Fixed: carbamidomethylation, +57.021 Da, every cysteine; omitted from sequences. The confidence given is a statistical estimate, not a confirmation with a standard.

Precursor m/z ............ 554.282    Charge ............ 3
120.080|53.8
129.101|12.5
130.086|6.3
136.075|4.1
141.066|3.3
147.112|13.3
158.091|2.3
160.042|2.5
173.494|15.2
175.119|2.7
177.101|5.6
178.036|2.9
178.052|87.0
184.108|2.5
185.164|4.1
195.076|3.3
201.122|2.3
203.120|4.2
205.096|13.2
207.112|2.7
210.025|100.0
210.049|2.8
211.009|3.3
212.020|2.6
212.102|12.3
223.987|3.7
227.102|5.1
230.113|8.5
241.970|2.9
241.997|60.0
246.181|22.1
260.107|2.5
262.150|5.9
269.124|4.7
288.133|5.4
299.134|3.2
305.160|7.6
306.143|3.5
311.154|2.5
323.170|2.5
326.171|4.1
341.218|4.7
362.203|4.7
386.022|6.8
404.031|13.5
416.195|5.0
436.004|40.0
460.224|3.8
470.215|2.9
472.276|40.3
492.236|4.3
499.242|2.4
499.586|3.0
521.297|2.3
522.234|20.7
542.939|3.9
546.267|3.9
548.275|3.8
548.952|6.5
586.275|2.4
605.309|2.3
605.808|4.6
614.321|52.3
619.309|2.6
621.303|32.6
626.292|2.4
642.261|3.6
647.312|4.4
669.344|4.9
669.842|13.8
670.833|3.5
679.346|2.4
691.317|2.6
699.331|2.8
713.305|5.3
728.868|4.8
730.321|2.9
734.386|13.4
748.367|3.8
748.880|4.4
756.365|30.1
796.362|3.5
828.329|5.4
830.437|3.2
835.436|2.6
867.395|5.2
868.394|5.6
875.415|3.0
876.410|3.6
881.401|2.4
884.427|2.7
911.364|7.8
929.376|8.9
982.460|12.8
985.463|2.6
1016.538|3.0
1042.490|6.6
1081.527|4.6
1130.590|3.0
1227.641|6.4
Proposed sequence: FGTQPNSVSRDPEVK
Certainty: 99%
Mods: none
Formula: C71H113N21O25
Theoretical neutral mass: 1659.8216 Da
Cleavages seen: 9 of 14
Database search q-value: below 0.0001
Order taken from the database: F1-G2, S7-V8, S9-D11, P12-E13
Matched peaks:
mz,ion
120.08,imm F
129.10,y1-H2O
130.09,y1-NH3
147.11,y1
177.10,a2
205.10,b2
246.18,y2
288.13,b3-H2O
299.13,PNS internal
306.14,b3
326.17,PEV internal
416.20,b4-H2O
472.28,y4
548.28,precursor-H2O 3+
586.28,b11-H2O 2+
605.31,y11-H2O 2+
605.81,y11-NH3 2+
614.32,y11 2+
669.34,y12-H2O 2+
669.84,y12-NH3 2+
699.33,b13-H2O 2+
728.87,y13 2+
748.37,y14-H2O 2+
748.88,y14-NH3 2+
830.44,y7
1016.54,y9
1130.59,y10
1227.64,y11

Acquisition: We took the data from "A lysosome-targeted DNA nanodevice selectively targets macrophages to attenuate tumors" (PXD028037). The origin of the sample is Mus musculus. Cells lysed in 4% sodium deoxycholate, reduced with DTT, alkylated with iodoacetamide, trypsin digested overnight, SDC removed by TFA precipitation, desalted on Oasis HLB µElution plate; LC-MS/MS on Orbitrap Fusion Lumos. Proteins were subjected to digestion with trypsin. The instrument was Orbitrap Fusion Lumos, and the fragmentation method was HCD.